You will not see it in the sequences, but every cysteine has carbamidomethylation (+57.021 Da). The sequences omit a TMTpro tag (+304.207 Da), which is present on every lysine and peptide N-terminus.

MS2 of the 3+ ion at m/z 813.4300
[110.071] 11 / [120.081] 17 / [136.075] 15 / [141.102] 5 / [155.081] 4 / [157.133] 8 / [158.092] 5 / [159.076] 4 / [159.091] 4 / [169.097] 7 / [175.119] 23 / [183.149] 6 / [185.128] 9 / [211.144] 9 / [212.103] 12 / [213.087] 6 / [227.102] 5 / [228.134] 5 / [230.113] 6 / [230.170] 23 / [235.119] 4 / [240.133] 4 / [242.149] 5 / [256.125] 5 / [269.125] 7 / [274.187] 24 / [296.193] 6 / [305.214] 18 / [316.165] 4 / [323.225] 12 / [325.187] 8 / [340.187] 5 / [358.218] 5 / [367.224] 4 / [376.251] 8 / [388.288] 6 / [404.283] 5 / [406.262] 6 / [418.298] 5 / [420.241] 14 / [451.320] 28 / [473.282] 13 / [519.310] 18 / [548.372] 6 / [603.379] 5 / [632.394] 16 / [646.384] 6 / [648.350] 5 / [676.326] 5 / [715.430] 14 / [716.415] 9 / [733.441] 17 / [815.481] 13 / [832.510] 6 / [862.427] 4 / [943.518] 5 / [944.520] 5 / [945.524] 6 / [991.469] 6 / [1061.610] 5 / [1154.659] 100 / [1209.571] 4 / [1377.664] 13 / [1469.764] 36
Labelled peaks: 274.187 y2+, 175.119 y1+, 519.310 b2+, 305.214 whole tag, 733.441 b4+, 120.081 Imm-F, 632.394 b3+, 420.241 b1+, 715.430 b4-H2O+, 1377.664 y13+, 991.469 y9+, 832.510 b5+, 158.092 y1-NH3+, 676.326 y6+, 1061.610 b7+, 862.427 y8+, 316.165 int. PAF, 1209.571 y11+
Possible identities: {"DVITVQTPAFAESVTEGDVR": "almost certain, 99%"}
Modified residues: only the fixed ones; Mass error: +0.8 ppm; Intensity explained: 31%; Backbone bonds with an ion: 12 of 19; Protein match: Dihydrolipoyllysine-residue succinyltransferase component of 2-oxoglutarate dehydrogenase complex, mitochondrial (Dlst, Q9D2G2); Residues: 70-89; Stretches of unproven order: Q6-T7, P8-A9, F10-A11, S13-V14, T15-D18

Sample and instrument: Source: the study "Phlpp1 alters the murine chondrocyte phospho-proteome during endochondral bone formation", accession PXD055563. The sample was prepared from Mus musculus. Cleavage enzyme: trypsin. The mass spectrometer used for acquisition was Orbitrap Fusion Lumos.